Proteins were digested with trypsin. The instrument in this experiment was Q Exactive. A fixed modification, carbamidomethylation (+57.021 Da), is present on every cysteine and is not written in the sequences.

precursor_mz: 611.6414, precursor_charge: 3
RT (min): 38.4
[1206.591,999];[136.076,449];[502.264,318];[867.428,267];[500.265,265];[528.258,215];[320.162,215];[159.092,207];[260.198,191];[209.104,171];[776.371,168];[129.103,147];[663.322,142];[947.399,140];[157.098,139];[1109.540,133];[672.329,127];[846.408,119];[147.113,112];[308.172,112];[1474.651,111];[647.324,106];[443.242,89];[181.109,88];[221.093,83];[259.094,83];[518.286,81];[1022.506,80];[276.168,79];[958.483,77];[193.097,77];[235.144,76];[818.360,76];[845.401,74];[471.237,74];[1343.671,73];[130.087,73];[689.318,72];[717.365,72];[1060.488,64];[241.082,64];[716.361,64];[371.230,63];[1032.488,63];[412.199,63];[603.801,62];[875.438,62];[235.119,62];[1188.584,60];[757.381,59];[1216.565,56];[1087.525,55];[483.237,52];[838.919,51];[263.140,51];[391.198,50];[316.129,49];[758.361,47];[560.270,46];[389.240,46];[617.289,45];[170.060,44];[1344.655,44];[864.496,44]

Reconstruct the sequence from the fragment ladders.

The precursor sits at m/z 611.6414 with charge 3+, so the neutral mass is 1831.902 Da.

Take water plus a proton (19.018) as the start and read the y series from the C-terminus:
y1 147.113: +128.095 = K
y2 260.198: +113.085 = L/I
y3 389.240: +129.042 = E
y4 518.286: +129.046 = E
y5 647.324: +129.038 = E
y6 776.371: +129.047 = E
y7 875.438: +99.067 = V
y8 1022.506: +147.068 = F
y9 1109.540: +87.034 = S
y10 1206.591: +97.051 = P
Subtract the last y ion from the whole peptide (MH+): 626.32 = unidentified residues

b series, read from the N-terminus, starting from a proton (1.007):
b 157.098: +156.091 = a gap that could be R, or G + V
b 320.162: +163.064 = Y
b 958.483: +638.321 = unidentified residues

Joining the ladders at b 320.162 and y 1206.591: 307.16 = unidentified residues

Result: [gap 156.091]Y[gap 307.16]PSFVEEEELK, incomplete where a mass is shown. L is written for L/I.

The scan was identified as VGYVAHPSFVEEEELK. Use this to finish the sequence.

Gap 156.091 -> VG (156.090)
Gap 307.16 -> VAH (307.164)
The peptide's calculated mass is 1831.899 Da.

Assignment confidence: almost certain
Annotation: 147.113 (y1+) | 260.198 (y2+) | 389.240 (y3+) | 518.286 (y4+) | 647.324 (y5+) | 776.371 (y6+) | 875.438 (y7+) | 1022.506 (y8+) | 1109.540 (y9+) | 1206.591 (y10+) | 603.801 (y10++) | 672.329 (y11++) | 757.381 (y13++) | 838.919 (y14++) | 867.428 (y15++) | 157.098 (b2+) | 320.162 (b3+) | 958.483 (b9+) | 130.087 (y1-NH3+) | 371.230 (y3-H2O+) | 758.361 (y6-H2O+) | 1188.584 (y10-H2O+) | 663.322 (y11-H2O++) | 129.103 (a2+) | 181.109 (internal-AH-CO) | 193.097 (internal-GY-CO) | 209.104 (internal-AH) | 221.093 (internal-GY) | 235.119 (internal-HP) | 235.144 (internal-YV-CO) | 241.082 (internal-EE-H2O) | 259.094 (internal-EE) | 263.140 (internal-YV) | 308.172 (internal-VAH) | 391.198 (internal-GYVA) | 471.237 (internal-YVAH) | 560.270 (internal-PSFVE) | 689.318 (internal-PSFVEE) | 136.076 (imm(Y))